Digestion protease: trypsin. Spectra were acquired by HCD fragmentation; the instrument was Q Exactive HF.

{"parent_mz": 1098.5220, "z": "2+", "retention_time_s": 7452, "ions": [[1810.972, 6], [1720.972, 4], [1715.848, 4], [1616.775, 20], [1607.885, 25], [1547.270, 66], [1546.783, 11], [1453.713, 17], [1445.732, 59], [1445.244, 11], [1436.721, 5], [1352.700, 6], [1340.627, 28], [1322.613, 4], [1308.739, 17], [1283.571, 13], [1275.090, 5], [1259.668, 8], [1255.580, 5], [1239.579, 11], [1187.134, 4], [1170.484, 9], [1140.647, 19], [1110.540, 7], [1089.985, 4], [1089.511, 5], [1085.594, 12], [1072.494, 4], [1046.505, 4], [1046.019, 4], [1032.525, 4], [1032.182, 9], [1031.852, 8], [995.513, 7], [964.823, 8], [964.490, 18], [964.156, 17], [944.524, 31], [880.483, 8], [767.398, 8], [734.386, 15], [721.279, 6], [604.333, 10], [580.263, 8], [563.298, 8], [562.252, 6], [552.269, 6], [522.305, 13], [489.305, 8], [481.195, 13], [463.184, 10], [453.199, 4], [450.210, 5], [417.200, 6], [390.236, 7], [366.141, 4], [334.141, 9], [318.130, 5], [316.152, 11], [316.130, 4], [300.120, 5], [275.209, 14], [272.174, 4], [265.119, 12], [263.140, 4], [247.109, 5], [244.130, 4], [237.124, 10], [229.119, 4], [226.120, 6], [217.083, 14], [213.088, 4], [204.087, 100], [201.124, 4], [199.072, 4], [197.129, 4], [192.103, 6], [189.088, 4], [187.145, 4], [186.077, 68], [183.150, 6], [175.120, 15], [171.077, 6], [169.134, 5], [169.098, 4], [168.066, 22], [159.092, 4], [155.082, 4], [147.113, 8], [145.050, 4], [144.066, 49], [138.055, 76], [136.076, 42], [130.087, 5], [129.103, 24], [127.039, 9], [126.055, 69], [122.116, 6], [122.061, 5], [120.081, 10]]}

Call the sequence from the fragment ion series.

The precursor m/z of 1098.5220 at charge 2+ translates to a neutral mass of 2195.029 Da.

Series: y; read from: C-terminus; start: water plus a proton (19.018):
y1 147.113: +128.095 = K
y2 275.209: +128.096 = K
y3 390.236: +115.027 = D
y4 489.305: +99.069 = V
y5 604.333: +115.028 = D
y6 767.398: +163.065 = Y
y7 880.483: +113.085 = L/I
y8 995.513: +115.030 = D
y9 1110.540: +115.027 = D
y10 1239.579: +129.039 = E
y11 1340.627: +101.048 = T
y12 1453.713: +113.086 = L/I
y13 1616.775: +163.062 = Y
y14 1715.848: +99.073 = V
Last y ion to whole peptide (MH+): 480.19 = a gap, not read here

Here is the b series, read from the N-terminus and starting from a proton (1.007):
b2 265.119: +264.112 = a mass that would fit T + Y
b4 481.195: +216.076 = a mass that would fit D + T, or E + S
b5 580.263: +99.068 = V

What the steps support is (264.112 Da)(216.076 Da)VYLTEDDLYDVDKK; they leave the rest open. Leu and Ile weigh the same, so both are written L.

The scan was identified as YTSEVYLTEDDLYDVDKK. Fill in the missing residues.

The gap of 264.112 is YT, calculated 264.111.
The gap of 216.076 is SE, calculated 216.075.
The whole peptide comes to 2195.016 Da, against 2195.029 measured.

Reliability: confident
Assignments: 147.113 [y1]; 275.209 [y2]; 390.236 [y3]; 489.305 [y4]; 604.333 [y5]; 767.398 [y6]; 880.483 [y7]; 995.513 [y8]; 1110.540 [y9]; 1239.579 [y10]; 1340.627 [y11]; 1453.713 [y12]; 1616.775 [y13]; 1715.848 [y14]; 265.119 [b2]; 481.195 [b4]; 580.263 [b5]; 129.103 [y1-H2O]; 130.087 [y1-NH3]; 1322.613 [y11-H2O]; 247.109 [b2-H2O]; 334.141 [b3-H2O]; 463.184 [b4-H2O]; 562.252 [b5-H2O]; 237.124 [a2]; 453.199 [a4]; 552.269 [a5]; 1089.511 [p-H2O^2+]; 300.120 [internal TSE-H2O]; 316.152 [internal SEV]; 318.130 [internal TSE]; 417.200 [internal TSEV]; 136.076 [imm Y]